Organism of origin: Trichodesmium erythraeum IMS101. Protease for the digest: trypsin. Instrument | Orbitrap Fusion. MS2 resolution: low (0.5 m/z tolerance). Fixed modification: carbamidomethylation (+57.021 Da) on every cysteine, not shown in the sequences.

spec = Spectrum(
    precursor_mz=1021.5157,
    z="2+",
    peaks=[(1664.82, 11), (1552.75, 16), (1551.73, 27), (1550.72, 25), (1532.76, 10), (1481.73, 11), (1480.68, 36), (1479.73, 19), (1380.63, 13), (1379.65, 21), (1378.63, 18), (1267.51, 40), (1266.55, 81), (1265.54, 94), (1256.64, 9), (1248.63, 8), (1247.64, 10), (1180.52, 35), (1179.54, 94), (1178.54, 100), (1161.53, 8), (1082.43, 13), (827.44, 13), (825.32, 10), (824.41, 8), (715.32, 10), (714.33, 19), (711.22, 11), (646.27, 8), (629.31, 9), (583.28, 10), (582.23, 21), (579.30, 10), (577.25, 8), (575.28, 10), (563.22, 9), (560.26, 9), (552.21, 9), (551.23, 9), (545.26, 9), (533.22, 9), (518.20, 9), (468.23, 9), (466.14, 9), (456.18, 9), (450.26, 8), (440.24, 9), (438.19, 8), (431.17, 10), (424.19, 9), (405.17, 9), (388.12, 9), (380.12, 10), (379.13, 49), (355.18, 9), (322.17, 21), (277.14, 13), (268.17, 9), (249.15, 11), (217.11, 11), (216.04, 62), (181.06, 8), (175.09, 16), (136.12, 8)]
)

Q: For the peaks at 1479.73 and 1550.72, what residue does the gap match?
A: Here the gap is 70.99, a match for alanine (A) with its residue mass of 71.04.

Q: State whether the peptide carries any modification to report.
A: No modifications to list.

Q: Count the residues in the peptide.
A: 18 residues in total.

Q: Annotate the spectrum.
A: 175.09 y1+ +R, 322.17 y2+ +F, 582.23 y4+ +ME, 711.22 y5+ +E, 824.41 y6+ +L, 1178.54 y10+, 1265.54 y11+ +S, 1378.63 y12+ +L, 1479.73 y13+ +T, 1550.72 y14+ +A, 216.04 b2+ +SQ, 379.13 b3+ +Y, 563.22 b5+ +IA, 1161.53 y10-NH3+, 1532.76 y14-H2O+, 545.26 b5-H2O+, 646.27 b6-H2O+, 136.12 Imm-Y, 380.12 b3+ isotope, 583.28 y4+ isotope, 1266.55 y11+ isotope, 1551.73 y14+ isotope

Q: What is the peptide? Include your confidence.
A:
1) SQYIATLSPGSILEMEFR (0.99)

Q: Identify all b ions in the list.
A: b2, b3 and b5.

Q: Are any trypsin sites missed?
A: Zero.

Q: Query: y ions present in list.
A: y1, y2, y4, y5, y6, y10, y11, y12, y13 and y14.